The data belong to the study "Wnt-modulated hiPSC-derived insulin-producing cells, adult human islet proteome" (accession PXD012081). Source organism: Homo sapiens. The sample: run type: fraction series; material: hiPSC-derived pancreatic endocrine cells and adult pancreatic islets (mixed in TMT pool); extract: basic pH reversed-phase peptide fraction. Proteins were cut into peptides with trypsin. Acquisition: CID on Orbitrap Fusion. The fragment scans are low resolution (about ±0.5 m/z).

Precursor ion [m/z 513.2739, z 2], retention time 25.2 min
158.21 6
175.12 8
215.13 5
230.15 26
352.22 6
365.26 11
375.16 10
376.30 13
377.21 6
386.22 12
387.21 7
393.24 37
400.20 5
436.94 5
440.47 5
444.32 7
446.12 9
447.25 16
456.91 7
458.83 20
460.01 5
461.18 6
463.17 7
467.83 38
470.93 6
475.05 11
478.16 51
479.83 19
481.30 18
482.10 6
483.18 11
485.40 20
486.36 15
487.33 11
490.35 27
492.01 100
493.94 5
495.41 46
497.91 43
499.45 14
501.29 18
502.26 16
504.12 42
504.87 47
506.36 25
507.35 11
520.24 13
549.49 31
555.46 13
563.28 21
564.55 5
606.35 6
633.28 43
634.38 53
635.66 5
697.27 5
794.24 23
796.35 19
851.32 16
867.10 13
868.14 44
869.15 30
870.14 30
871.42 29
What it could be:
1. (tmt)-YLGAC(cam)GR | confident, 99%
Calculated monoisotopic mass: 1024.5327 Da
Cleavages seen: 5 of 6
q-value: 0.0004
Protein match: Divergent protein kinase domain 2A (DIPK2A, Q8NDZ4)
Residues the ladder does not order: C5-G6
Annotated peaks: 175.12 is y1 +R, 463.17 is y4 +AC(cam)G, 520.24 is y5 +G, 633.28 is y6 +L, 393.24 is b1 +(tmt)-Y, 506.36 is b2 +L, 563.28 is b3 +G, 634.38 is b4 +A, 851.32 is b6 +C(cam)G, 215.13 is y2-NH3, 375.16 is y3-NH3, 446.12 is y4-NH3, 365.26 is a1, 478.16 is a2, 606.35 is a4, 504.12 is precursor-H2O++, 507.35 is b2 13C